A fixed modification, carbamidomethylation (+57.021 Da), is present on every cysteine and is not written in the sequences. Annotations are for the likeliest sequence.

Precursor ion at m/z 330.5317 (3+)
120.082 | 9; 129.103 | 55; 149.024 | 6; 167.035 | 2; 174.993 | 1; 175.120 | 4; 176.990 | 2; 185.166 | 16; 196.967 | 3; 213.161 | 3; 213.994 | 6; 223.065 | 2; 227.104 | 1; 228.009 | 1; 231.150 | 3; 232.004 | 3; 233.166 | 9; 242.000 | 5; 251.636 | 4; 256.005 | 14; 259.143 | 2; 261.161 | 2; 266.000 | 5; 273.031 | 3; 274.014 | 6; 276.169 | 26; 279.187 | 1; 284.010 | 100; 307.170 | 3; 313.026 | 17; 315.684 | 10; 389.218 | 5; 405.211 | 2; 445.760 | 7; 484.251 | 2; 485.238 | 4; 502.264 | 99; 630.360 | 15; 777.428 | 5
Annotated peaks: 175.120 [y1]; 276.169 [y2]; 405.211 [y3]; 502.264 [y4]; 251.636 [y4^2]; 630.360 [y5]; 315.684 [y5^2]; 777.428 [y6]; 389.218 [y6^2]; 445.760 [y7^2]; 213.161 [b2]; 259.143 [y2-17]; 484.251 [y4-18]; 485.238 [y4-17]; 307.170 [y5-17^2]; 185.166 [a2]; 227.104 [int(PE)]; 233.166 [int(LF-28)]; 261.161 [int(LF)]; 120.082 [imm(F)]
Putative peptide: VLFKPETR
Posterior probability: 99%
PTMs: none | Bond coverage: 7 of 7 | Measured neutral mass: 988.573 Da

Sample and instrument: The sample material stems from Homo sapiens. MS2 fragmentation method: HCD.